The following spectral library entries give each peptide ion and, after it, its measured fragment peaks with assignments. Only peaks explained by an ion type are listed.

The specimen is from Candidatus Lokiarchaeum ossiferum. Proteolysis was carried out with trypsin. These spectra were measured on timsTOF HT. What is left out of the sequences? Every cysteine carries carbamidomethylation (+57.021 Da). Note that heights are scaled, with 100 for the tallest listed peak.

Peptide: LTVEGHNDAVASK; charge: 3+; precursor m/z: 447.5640
305.177	48	y3
475.280	21	y5
505.239	50	y10-H2O^2
514.241	92	y10^2
563.778	100	y11^2
590.319	44	y6
614.298	58	y12^2
704.361	28	y7
1027.479	92	y10
Assignment confidence: very high